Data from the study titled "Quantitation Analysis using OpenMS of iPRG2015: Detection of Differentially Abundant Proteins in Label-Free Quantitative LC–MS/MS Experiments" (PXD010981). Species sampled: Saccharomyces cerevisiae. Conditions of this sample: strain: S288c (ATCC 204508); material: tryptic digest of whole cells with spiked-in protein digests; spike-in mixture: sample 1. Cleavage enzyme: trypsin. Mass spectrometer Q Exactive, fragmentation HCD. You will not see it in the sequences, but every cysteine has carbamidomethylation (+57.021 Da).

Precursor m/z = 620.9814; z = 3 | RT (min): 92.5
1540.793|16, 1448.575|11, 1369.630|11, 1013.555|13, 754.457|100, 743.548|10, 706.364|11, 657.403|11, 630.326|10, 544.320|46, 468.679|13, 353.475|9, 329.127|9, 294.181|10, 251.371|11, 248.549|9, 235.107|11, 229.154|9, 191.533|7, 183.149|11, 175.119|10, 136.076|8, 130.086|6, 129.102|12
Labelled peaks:
754.457	y7
544.320	y5
657.403	y6
175.119	y1
329.127	b3-H2O
Possible identities:
1) MNTLCDIASTPLANIAR: 90%
Modified residues: only the fixed ones | Molecular formula: C77H133N23O26S2 | Mass error: -0.5 ppm | Cleavages seen: 4 of 16 | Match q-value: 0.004 | Stretches of unproven order: M1-T10, A13-A16